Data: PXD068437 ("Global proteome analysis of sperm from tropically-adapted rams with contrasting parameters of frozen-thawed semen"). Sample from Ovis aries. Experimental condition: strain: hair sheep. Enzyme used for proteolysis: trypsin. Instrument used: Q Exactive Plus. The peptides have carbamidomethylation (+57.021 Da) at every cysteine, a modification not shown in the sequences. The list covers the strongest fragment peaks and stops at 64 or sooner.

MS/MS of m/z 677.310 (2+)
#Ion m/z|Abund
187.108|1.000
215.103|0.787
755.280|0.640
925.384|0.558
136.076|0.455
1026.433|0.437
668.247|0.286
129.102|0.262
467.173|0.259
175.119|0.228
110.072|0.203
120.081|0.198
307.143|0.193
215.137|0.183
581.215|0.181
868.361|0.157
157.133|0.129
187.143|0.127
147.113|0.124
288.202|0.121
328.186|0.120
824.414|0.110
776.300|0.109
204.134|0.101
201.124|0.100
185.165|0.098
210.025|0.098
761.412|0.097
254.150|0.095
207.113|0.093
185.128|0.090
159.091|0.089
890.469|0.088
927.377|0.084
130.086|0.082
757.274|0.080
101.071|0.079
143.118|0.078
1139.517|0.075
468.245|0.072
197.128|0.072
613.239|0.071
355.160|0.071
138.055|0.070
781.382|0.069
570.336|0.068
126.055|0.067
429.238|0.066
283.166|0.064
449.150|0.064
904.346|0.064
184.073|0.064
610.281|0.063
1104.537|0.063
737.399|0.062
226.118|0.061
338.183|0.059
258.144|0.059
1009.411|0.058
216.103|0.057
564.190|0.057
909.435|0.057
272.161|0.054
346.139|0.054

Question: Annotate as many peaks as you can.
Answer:
- y1-H2O, 129.102
- y1-NH3, 130.086
- y1, 147.113
- a2, 187.108
- internal LT-CO, 187.143
- internal LT-H2O, 197.128
- internal LS, 201.124
- b2, 215.103
- internal LT, 215.137
- internal LTG-H2O, 254.150
- internal GLS, 258.144
- internal LTG, 272.161
- y2, 307.143
- b3, 328.186
- b4, 429.238
- y3, 467.173
- b5-H2O, 468.245
- y4-NH3, 564.190
- y4, 581.215
- y5, 668.247
- y6, 755.280
- y7, 868.361
- y8, 925.384
- y9-NH3, 1009.411
- y9, 1026.433
- y10, 1139.517

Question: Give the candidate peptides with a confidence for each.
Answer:
1) DVLTGLSSNCCK [near certain]

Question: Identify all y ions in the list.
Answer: y1, y2, y3, y4, y5, y6, y7, y8, y9 and y10.

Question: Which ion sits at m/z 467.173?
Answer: Peak at m/z 467.173, assigned y3: the last 3 residues (CCK), charge 1+.